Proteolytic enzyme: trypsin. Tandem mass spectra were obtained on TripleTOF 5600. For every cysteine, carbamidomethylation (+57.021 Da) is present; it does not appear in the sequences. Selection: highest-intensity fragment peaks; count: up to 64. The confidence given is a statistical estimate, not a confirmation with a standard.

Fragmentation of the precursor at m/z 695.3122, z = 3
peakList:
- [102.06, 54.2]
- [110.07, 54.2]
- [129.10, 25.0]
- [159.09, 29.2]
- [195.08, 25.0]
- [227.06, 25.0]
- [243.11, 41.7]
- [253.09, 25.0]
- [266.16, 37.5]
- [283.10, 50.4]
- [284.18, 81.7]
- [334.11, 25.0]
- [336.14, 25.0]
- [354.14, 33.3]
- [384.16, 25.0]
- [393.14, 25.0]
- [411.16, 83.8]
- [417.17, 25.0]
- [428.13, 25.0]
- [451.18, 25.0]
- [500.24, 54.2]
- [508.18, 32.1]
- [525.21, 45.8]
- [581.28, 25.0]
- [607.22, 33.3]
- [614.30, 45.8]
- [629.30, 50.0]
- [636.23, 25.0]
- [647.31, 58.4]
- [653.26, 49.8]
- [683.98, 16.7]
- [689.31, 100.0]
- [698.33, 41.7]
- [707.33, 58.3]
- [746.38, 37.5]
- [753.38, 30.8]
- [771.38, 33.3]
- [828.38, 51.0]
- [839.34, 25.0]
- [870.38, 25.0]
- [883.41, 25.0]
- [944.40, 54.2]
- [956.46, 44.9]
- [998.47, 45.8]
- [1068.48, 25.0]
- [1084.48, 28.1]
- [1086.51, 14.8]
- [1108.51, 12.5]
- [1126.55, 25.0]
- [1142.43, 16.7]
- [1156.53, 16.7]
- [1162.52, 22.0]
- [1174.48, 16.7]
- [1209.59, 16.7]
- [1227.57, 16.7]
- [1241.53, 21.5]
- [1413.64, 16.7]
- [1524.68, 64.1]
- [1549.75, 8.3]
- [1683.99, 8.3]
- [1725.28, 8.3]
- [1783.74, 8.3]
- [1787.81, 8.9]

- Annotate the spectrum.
  a1 102.06
immonium H 110.07
immonium W 159.09
internal NQ 243.11
y2-H2O 266.16
b3-H2O 283.10
y2 284.18
b4-H2O 411.16
y4 500.24
b5-H2O 525.21
y10++ 614.30
y5-H2O 629.30
y5 647.31
b6-H2O 653.26
p-H2O+++ 689.31
y11-H2O++ 698.33
y11++ 707.33
y6 746.38
y12++ 771.38
y13++ 828.38
b7-H2O 839.34
y14-H2O++ 883.41
y8 998.47
y9-H2O 1108.51
y9 1126.55
y10-H2O 1209.59
y10 1227.57
y11 1413.64
y12-NH3 1524.68
b15-NH3 1783.74

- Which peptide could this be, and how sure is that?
  EGNQNQWTQDHVFTDHK - 99%

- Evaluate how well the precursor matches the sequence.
  Using the theoretical m/z of 695.3121, one obtains an error of +0.2 ppm.